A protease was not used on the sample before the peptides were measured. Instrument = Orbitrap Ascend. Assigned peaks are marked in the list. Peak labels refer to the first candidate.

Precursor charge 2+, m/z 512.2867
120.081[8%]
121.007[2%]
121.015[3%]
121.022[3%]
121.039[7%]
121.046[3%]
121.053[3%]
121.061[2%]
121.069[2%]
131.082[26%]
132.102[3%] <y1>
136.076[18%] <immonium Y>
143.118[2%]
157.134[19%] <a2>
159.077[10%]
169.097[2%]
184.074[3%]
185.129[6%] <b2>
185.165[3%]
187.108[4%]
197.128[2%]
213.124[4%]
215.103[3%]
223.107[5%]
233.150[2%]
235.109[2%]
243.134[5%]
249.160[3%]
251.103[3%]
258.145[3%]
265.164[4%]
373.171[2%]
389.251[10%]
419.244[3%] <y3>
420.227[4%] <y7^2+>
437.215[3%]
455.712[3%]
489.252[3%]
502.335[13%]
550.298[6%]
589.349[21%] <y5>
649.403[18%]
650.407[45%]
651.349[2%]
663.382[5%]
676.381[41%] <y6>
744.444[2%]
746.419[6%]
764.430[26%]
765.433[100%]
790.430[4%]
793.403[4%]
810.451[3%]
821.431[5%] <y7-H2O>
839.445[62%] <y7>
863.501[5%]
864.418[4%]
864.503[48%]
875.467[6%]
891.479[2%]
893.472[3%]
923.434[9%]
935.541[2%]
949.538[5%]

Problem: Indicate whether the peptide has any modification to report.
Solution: The answer is no.

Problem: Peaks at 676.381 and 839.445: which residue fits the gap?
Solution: Here the gap is 163.064, a match for tyrosine (Y) with its residue mass of 163.063.

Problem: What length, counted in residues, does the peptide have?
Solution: Length: 9 residues.

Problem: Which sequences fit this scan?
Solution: ALYSGLMRL [99%]
Further peaks fit a co-eluting peptide: SAVDFIRTL/2 at m/z 511.29, with b2 159.077, y2 233.150, b3 258.145, b4 373.171, y3 389.251, y4 502.335, y5 649.403, y6 764.430, y7 863.501